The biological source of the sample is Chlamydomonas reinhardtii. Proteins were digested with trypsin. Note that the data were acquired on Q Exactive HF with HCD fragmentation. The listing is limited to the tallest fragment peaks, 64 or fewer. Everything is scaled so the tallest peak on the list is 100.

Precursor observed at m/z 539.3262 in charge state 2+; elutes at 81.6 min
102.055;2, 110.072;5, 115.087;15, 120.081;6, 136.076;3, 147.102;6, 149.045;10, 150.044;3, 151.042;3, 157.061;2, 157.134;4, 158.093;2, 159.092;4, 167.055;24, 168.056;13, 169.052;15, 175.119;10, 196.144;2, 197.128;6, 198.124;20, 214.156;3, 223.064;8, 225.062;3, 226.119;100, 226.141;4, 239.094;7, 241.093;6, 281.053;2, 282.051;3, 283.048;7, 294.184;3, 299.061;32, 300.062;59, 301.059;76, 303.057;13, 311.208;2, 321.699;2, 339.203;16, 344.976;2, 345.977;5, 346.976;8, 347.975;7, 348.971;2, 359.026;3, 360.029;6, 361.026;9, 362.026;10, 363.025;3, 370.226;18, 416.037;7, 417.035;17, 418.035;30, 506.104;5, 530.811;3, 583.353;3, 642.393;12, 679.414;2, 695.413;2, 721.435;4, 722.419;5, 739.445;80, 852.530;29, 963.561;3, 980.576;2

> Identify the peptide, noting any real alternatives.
{"PQLPPLTGVR": "99%"}

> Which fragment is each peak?
158.093: y1-NH3
175.119: y1
198.124: a2
226.119: b2
311.208: a3
321.699: y6++
339.203: b3
370.226: y7++
530.811: precursor-NH3++
642.393: y6
721.435: y7-H2O
722.419: y7-NH3
739.445: y7
852.530: y8
963.561: y9-NH3

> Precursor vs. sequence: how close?
Calculation gives m/z 539.3244, hence an error of +3.4 ppm.

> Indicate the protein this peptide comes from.
Uncharacterized protein (CHLRE_12g545850v5, A8IY81), residues 253 to 262.

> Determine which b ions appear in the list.
b2 and b3.